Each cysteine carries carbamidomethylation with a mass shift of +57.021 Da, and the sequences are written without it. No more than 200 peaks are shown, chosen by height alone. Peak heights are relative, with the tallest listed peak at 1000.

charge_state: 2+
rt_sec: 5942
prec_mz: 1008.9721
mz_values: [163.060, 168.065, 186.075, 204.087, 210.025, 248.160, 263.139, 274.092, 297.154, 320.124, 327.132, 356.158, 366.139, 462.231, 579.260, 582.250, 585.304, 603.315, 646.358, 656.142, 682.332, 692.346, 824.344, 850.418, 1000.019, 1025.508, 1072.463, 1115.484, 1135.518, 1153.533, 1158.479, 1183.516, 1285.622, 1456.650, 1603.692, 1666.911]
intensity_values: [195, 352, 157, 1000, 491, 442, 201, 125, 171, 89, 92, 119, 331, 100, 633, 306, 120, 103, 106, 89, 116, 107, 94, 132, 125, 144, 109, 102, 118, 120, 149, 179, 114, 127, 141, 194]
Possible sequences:
* GVVSAFGDTADFSAISEDTK [0.90]
Modified residues: none
Formula: C87H133N21O34
Calculated monoisotopic mass: 2015.9324 Da
Backbone bonds with an ion: 6 of 19
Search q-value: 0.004
Taxon: Salmo salar
Precursor neutral mass: 2015.930 Da
Specificity: one end was not made by the enzyme
Order taken from the database: G1-A5, G7-F12, S13-A14, S16-D18, T19-K20
Labelled peaks:
248.160	y2
320.124	internal FGD
579.260	y5
692.346	y6
850.418	y8
1456.650	y14
1603.692	y15

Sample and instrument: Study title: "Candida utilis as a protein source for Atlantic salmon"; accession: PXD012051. Sample origin: Salmo salar. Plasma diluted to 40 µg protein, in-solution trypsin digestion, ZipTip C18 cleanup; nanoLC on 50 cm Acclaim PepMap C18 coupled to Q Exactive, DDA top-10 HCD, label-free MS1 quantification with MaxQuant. Sample details: material: blood plasma. Proteins were cut into peptides with trypsin. Instrument: Q Exactive.